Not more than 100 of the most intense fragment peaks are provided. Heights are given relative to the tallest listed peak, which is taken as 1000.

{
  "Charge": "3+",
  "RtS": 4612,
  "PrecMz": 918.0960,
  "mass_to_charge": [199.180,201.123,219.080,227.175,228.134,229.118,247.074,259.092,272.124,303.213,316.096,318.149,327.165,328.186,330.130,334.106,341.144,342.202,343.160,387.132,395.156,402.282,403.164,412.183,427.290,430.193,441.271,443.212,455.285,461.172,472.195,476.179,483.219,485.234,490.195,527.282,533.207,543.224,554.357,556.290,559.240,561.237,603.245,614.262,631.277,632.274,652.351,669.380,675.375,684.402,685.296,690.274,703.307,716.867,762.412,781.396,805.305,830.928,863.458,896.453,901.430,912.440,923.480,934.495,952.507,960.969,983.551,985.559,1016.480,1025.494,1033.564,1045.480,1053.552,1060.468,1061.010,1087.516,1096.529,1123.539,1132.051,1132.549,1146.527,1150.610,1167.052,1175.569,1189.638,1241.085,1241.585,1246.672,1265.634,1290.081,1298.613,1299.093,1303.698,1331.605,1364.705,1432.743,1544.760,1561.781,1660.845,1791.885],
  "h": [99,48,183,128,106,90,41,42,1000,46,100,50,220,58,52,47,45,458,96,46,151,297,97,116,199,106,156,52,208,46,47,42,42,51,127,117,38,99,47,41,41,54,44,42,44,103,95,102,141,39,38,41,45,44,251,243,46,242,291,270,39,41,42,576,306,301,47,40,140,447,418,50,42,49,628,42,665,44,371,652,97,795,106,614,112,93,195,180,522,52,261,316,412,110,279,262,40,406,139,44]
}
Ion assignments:
  201.123 VE-28 internal
  219.080 MS internal
  229.118 VE internal
  247.074 DM internal
  259.092 EE internal
  272.124 b3
  303.213 y2
  316.096 DMS-18 internal
  330.130 AEE internal
  334.106 DMS internal
  343.160 AAAE internal
  402.282 y3
  403.164 b4
  461.172 AEEM internal
  490.195 b5
  543.224 b6-18
  561.237 b6
  614.262 b7-18
  632.274 b7
  652.351 y14^2+
  675.375 y6
  685.296 b8-18
  703.307 b8
  716.867 y15^2+
  762.412 y7
  781.396 y16^2+
  830.928 y17^2+
  863.458 y8
  896.453 y18^2+
  934.495 y9
  960.969 y19^2+
  1016.480 y20-18^2+
  1025.494 y20^2+
  1033.564 y10
  1061.010 y21^2+
  1087.516 y22-18^2+
  1096.529 y22^2+
  1123.539 y23-17^2+
  1132.051 y23^2+
  1132.549 y23^2+ isotope
  1167.052 y24-17^2+
  1175.569 y24^2+
  1189.638 y12
  1241.085 y25^2+
  1241.585 y25^2+ isotope
  1246.672 y13
  1290.081 y26-17^2+
  1298.613 y26^2+
  1303.698 y14
  1432.743 y15
  1544.760 y16-17
  1561.781 y16
  1660.845 y17
  1791.885 y18
Candidates, best first:
* GVDMSAAAEEMVEEGGGVVATSGTDVRK (0.99)
PTMs: none; Molecular formula: C111H186N32O45S2; Error: -1.1 ppm; Cleavages seen: 22 of 27; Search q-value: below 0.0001; From protein: Aconitate hydratase (Pden_4301, A1BA21); Location: 409-436; Organism: Paracoccus denitrificans; Precursor neutral mass: 2751.266 Da

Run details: Source species: Paracoccus denitrificans SD1. The sample: material: cells. Peptides were produced with trypsin as the protease. Spectra from Orbitrap Exploris 480, fragmentation method HCD.